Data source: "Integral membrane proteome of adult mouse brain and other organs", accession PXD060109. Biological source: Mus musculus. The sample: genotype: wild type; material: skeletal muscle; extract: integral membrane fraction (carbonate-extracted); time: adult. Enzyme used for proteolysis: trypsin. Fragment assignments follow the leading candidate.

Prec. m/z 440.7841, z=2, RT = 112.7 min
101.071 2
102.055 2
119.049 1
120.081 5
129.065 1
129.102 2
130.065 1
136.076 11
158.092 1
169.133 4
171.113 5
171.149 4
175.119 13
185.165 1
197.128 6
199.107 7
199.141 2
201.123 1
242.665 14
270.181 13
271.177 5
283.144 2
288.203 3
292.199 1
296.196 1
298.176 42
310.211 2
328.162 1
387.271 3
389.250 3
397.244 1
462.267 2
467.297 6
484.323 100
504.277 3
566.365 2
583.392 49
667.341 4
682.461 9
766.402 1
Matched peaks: 175.119 y1 +R, 288.203 y2 +I, 387.271 y3 +V, 484.323 y4 +P, 242.665 y4++, 583.392 y5 +V, 292.199 y5++, 682.461 y6 +V, 199.107 b2 +(+27.99)-GL, 298.176 b3 +V, 397.244 b4 +V, 158.092 y1-NH3, 271.177 y2-NH3, 467.297 y4-NH3, 566.365 y5-NH3, 171.113 a2, 270.181 a3, 169.133 internal-VP-CO, 197.128 internal-VP, 296.196 internal-VVP, 310.211 internal-PVI
Leading candidate: (+27.99)-GLVVPVIR
Probability correct: 0.90
Competing matches: none close
Calculated mass: 879.5542 Da | Mass error: -0.6 ppm | Matched intensity: 86% | Bonds covered: 6 of 7 | Source protein: Dihydrolipoyllysine-residue succinyltransferase component of 2-oxoglutarate dehydrogenase complex, mitochondrial (Dlst, Q9D2G2) | Organism: Mus musculus | Measured neutral mass: 879.554 Da | Residues the ladder does not order: G1-L2